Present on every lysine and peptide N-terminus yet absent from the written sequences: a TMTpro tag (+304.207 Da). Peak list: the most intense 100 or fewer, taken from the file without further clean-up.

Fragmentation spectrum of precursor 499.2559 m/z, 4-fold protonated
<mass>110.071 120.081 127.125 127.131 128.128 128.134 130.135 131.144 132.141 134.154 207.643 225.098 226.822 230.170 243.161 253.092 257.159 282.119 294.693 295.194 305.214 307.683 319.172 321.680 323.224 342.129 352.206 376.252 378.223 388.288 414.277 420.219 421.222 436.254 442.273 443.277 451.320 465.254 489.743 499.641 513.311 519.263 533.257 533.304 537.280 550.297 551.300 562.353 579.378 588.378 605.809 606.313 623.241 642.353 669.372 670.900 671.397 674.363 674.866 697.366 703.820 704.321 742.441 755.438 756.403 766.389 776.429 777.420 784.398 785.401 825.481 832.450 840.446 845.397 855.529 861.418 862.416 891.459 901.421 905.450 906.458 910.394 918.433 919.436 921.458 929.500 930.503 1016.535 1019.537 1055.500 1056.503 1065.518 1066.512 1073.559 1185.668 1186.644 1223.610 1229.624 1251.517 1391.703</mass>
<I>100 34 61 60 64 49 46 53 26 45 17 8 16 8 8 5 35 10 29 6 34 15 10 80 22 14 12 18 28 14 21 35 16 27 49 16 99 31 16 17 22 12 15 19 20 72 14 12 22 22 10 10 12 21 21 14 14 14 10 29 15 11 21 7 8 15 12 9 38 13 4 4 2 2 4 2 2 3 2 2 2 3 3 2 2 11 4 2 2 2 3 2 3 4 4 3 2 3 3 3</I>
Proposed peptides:
#1 MNFSHGSPEDHK - confident, 99%
Modifications: only the fixed ones | Monoisotopic mass: 1992.9973 Da | Precursor mass error: -1.4 ppm | Backbone bonds with an ion: 11 of 11
Fragment ions:
m/z 451.320: y1
m/z 588.378: y2
m/z 294.693: y2^2
m/z 352.206: y3^2
m/z 832.450: y4
m/z 929.500: y5
m/z 465.254: y5^2
m/z 1016.535: y6
m/z 1073.559: y7
m/z 537.280: y7^2
m/z 605.809: y8^2
m/z 436.254: b1
m/z 550.297: b2
m/z 697.366: b3
m/z 784.398: b4
m/z 921.458: b5
m/z 489.743: b6^2
m/z 1065.518: b7
m/z 533.257: b7^2
m/z 703.820: b10^2
m/z 766.389: b4-18
m/z 669.372: a3
m/z 756.403: a4
m/z 225.098: int(SH)
m/z 253.092: int(DH)
m/z 282.119: int(SHG)
m/z 342.129: int(PED)
m/z 110.071: H immonium
m/z 120.081: F immonium
m/z 305.214: intact tag
m/z 127.125: tag reporter
m/z 127.131: tag reporter
m/z 128.128: tag reporter
m/z 128.134: tag reporter
m/z 130.135: tag reporter
m/z 131.144: tag reporter
m/z 132.141: tag reporter
m/z 134.154: tag reporter
m/z 295.194: y2^2 M+1
m/z 551.300: b2 M+1
m/z 606.313: y8^2 M+1
m/z 704.321: b10^2 M+1
m/z 785.401: b4 M+1
m/z 930.503: y5 M+1
m/z 1066.512: b7 M+1
Probable second peptide in the scan: AHELYQK, charge 3, m/z 499.63; its peaks: b2 513.311, y2 579.378, b3 642.353, y3 742.441, b4 755.438, y4 855.529

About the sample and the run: Enzymatic digestion was performed using trypsin. Instrument | Orbitrap Fusion Lumos.